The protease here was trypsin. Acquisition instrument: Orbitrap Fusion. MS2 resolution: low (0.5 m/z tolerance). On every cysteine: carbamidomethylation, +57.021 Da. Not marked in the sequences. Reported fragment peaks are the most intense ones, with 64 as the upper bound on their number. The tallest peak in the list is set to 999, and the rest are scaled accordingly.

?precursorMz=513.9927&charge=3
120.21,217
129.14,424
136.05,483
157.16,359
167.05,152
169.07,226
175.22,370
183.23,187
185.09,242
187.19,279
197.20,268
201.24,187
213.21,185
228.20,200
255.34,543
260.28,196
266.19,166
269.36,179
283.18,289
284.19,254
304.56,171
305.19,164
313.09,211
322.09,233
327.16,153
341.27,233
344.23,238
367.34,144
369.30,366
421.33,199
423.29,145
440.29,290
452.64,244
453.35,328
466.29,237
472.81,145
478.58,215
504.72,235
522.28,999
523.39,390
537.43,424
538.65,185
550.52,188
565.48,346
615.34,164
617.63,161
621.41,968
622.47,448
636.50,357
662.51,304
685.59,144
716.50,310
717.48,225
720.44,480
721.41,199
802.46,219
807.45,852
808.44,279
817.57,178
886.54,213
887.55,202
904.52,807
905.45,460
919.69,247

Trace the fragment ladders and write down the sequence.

Charge 3+ and m/z 513.9927 put the neutral mass of the precursor at 1538.956 Da.

y series read C-terminus first; origin at water plus a proton (19.018):
y1 175.22: +156.20 = R
y2 322.09: +146.87 = F
y3 421.33: +99.24 = V
y4 522.28: +100.95 = T
y5 621.41: +99.13 = V
y6 720.44: +99.03 = V
y7 807.45: +87.01 = S
y8 904.52: +97.07 = P
Last y ion to whole peptide (MH+): 635.44 = a gap that this step does not resolve

b series, N-terminal end first, starting from the mass of a proton (1.007):
b2 228.20: +227.19 = a gap, perhaps A + R, or K/Q + V, or L/I + N
b3 341.27: +113.07 = L/I
b4 440.29: +99.02 = V
b5 537.43: +97.14 = P
b6 636.50: +99.07 = V
b? 919.69: +283.19 = a gap, perhaps P + W

Reading, N- to C-terminus: <227.19>LVPVPSVVTVFR (unresolved stretches are given as masses). Leu and Ile weigh the same, so both are written L.

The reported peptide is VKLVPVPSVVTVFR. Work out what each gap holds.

227.19: VK, 227.163 by calculation
Its calculated mass is 1538.955 Da, and the precursor gives 1538.956.

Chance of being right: 99%
Interpreted peaks: y1 (175.22); y2 (322.09); y3 (421.33); y4 (522.28); y5 (621.41); y6 (720.44); y7 (807.45); y8 (904.52); b2 (228.20); b3 (341.27); b4 (440.29); b5 (537.43); b5^2 (269.36); b6 (636.50); b7^2 (367.34); b9 (919.69); y1-H2O (157.16); y2-NH3 (305.19); y8-H2O (886.54); b4-NH3 (423.29); immonium F (120.21); y4+i (523.39); y5+i (622.47); y6+i (721.41); y7+i (808.44); y8+i (905.45)